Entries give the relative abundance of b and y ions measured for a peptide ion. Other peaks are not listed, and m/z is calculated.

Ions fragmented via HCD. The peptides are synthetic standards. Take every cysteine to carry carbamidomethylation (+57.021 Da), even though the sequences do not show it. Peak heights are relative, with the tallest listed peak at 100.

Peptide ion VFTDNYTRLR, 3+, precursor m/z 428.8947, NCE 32
<peaks>
{175.12, 20%} y1
{247.14, 3%} b2
{273.18, 2%} y4 2+
{288.20, 5%} y2
{354.71, 4%} y5 2+
{411.73, 57%} y6 2+
{469.25, 15%} y7 2+
{519.77, 100%} y8 2+
{545.35, 3%} y4
{593.30, 80%} y9 2+
{708.42, 2%} y5
{822.46, 2%} y6
</peaks>

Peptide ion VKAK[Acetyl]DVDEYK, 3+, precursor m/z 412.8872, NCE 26
<peaks>
{147.11, 20%} y1
{228.17, 10%} b2
{235.16, 6%} b4 2+
{277.63, 3%} y4 2+
{292.67, 24%} b5 2+
{299.21, 3%} b3
{310.18, 54%} y2
{327.16, 4%} y5 2+
{342.21, 2%} b6 2+
{399.72, 1%} b7 2+
{439.22, 17%} y3
{469.31, 11%} b4
{469.73, 4%} y7 2+
{505.25, 4%} y8 2+
{554.25, 100%} y4
{569.29, 93%} y9 2+
{584.34, 82%} b5
{653.31, 21%} y5
{683.41, 5%} b6
{768.34, 30%} y6
{798.44, 4%} b7
{938.45, 3%} y7
{1009.48, 7%} y8
</peaks>

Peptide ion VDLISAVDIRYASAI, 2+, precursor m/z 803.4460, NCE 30
<peaks>
{132.10, 9%} y1
{203.14, 6%} y2
{215.10, 18%} b2
{290.17, 3%} y3
{328.19, 86%} b3
{441.27, 7%} b4
{528.30, 4%} b5
{599.34, 9%} b6
{680.37, 15%} y6
{793.46, 44%} y7
{908.48, 38%} y8
{1007.55, 32%} y9
{1078.59, 26%} y10
{1165.62, 100%} y11
{1278.71, 19%} y12
{1316.72, 7%} b12
{1403.75, 5%} b13
</peaks>

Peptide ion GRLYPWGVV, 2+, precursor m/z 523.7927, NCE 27
<peaks>
{118.09, 16%} y1
{217.15, 8%} y2
{274.18, 2%} y3
{387.21, 2%} b6 2+
{415.72, 29%} b7 2+
{465.25, 36%} b8 2+
{490.28, 17%} b4
{557.31, 7%} y5
{587.33, 2%} b5
{773.41, 19%} b6
{830.43, 100%} b7
{929.50, 36%} b8
</peaks>

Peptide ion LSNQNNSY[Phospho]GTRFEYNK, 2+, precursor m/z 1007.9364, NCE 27
<peaks>
{147.11, 10%} y1
{201.12, 5%} b2
{261.16, 48%} y2
{315.17, 7%} b3
{424.22, 59%} y3
{443.22, 25%} b4
{553.26, 19%} y4
{557.27, 20%} b5
{671.31, 14%} b6
{700.33, 25%} y5
{729.81, 4%} y11 2+
{758.34, 7%} b7
{786.83, 18%} y12 2+
{796.33, 8%} b13 2+
{850.86, 14%} y13 2+
{856.43, 15%} y6
{877.86, 4%} b14 2+
{907.88, 100%} y14 2+
{934.88, 33%} b15 2+
{951.39, 64%} y15 2+
{1001.37, 9%} b8
{1014.50, 51%} y8
{1159.44, 4%} b10
{1257.53, 16%} y9
{1315.54, 15%} b11
{1344.56, 21%} y10
{1458.60, 16%} y11
{1462.61, 5%} b12
{1572.65, 12%} y12
{1591.65, 15%} b13
</peaks>

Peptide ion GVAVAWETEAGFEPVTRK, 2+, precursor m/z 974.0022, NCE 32
<peaks>
{147.11, 6%} y1
{157.10, 21%} b2
{228.13, 100%} b3
{303.21, 5%} y2
{327.20, 26%} b4
{398.24, 26%} b5
{404.26, 9%} y3
{584.32, 14%} b6
{600.38, 62%} y5
{617.82, 5%} y11 2+
{682.35, 4%} y12 2+
{713.36, 9%} b7
{729.43, 17%} y6
{775.39, 22%} y13 2+
{810.90, 16%} y14 2+
{814.41, 5%} b8
{860.44, 9%} y15 2+
{876.49, 16%} y7
{895.96, 11%} y16 2+
{933.52, 63%} y8
{943.45, 7%} b9
{945.49, 4%} y17 2+
{1004.55, 56%} y9
{1133.59, 33%} y10
{1234.64, 79%} y11
{1363.69, 75%} y12
{1549.76, 62%} y13
{1620.80, 57%} y14
{1719.87, 4%} y15
</peaks>

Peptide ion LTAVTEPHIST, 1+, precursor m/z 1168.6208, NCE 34
<peaks>
{207.10, 2%} y2
{215.14, 7%} b2
{286.18, 10%} b3
{385.24, 7%} b4
{457.24, 28%} y4
{486.29, 6%} b5
{554.29, 100%} y5
{615.33, 13%} b6
{683.34, 4%} y6
{712.39, 5%} b7
{784.38, 6%} y7
{849.45, 46%} b8
{954.49, 2%} y9
{962.53, 13%} b9
{1049.56, 7%} b10
</peaks>

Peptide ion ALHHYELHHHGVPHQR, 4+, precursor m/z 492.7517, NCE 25
<peaks>
{185.13, 4%} b2
{269.15, 100%} y4 2+
{303.18, 6%} y2
{322.19, 19%} b3
{323.17, 14%} y8 3+
{347.19, 4%} y6 2+
{368.86, 4%} y9 3+
{406.55, 19%} y10 3+
{415.72, 25%} y7 2+
{440.24, 12%} y3
{444.88, 22%} b11 3+
{459.25, 4%} b4
{477.91, 28%} b12 3+
{484.25, 39%} y8 2+
{501.25, 4%} b8 2+
{503.92, 16%} y12 3+
{537.29, 71%} y4
{549.61, 61%} y13 3+
{552.78, 3%} y9 2+
{569.78, 6%} b9 2+
{595.29, 46%} y14 3+
{638.31, 4%} b10 2+
{666.82, 23%} b11 2+
{673.84, 6%} y11 2+
{693.38, 6%} y6
{716.36, 58%} b12 2+
{751.35, 9%} b6
</peaks>

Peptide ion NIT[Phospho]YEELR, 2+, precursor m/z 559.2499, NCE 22
<peaks>
{175.12, 5%} y1
{228.13, 47%} b2
{288.20, 11%} y2
{409.15, 18%} b3
{417.25, 10%} y3
{502.23, 15%} y7 2+
{546.29, 33%} y4
{572.21, 3%} b4
{701.25, 4%} b5
{709.35, 30%} y5
{830.30, 2%} b6
{890.37, 100%} y6
</peaks>

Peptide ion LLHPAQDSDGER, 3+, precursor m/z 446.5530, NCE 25
<peaks>
{175.12, 10%} y1
{181.10, 1%} y3 2+
{227.18, 7%} b2
{238.61, 4%} y4 2+
{266.67, 7%} b5 2+
{282.12, 12%} y5 2+
{304.16, 5%} y2
{330.70, 25%} b6 2+
{339.64, 3%} y6 2+
{361.18, 93%} y3
{364.23, 51%} b3
{388.21, 33%} b7 2+
{403.67, 1%} y7 2+
{431.72, 11%} b8 2+
{461.29, 2%} b4
{476.21, 100%} y4
{487.71, 16%} y9 2+
{489.24, 2%} b9 2+
{532.32, 34%} b5
{556.24, 11%} y10 2+
{563.24, 67%} y5
{612.78, 9%} y11 2+
{660.38, 22%} b6
{678.27, 73%} y6
{775.41, 26%} b7
{806.33, 4%} y7
{862.44, 3%} b8
{877.36, 2%} y8
{974.42, 10%} y9
</peaks>